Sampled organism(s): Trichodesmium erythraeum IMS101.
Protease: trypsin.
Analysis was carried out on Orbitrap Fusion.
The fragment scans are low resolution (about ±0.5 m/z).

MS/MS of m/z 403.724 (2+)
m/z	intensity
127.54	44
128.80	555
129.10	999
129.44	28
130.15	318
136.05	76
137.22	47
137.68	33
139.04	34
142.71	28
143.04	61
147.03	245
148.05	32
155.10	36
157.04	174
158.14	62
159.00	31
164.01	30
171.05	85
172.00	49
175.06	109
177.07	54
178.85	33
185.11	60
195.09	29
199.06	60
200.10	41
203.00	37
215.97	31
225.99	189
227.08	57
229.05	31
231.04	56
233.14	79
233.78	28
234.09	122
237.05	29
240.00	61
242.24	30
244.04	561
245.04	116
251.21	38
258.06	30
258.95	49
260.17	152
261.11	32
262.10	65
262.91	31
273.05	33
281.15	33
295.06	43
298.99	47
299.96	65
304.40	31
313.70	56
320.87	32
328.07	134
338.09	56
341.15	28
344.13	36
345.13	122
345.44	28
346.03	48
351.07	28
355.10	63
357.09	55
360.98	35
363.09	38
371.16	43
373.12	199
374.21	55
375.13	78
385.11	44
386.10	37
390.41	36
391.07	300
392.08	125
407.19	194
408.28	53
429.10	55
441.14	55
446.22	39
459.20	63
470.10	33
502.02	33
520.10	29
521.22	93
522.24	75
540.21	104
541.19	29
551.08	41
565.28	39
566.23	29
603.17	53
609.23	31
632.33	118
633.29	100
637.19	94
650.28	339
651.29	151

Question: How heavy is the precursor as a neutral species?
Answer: The value is 805.433 Da, the product of (m/z − 1.00728) and 2.

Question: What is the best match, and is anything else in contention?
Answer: GVENFLK
Chance of being right: 99%

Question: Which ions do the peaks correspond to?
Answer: {"129.10": "a2", "650.28": "y5", "147.03": "y1", "407.19": "y3", "157.04": "b2", "260.17": "y2", "651.29": "y5 iso1", "632.33": "y5-H2O or a6", "521.22": "y4", "408.28": "y3 iso1", "139.04": "b2-H2O", "258.06": "a3"}

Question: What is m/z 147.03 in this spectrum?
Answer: m/z: 147.03 | Ion: y1 | Description: the last residue (K), charge 1+

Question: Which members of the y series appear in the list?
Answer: y1, y2, y3, y4 and y5.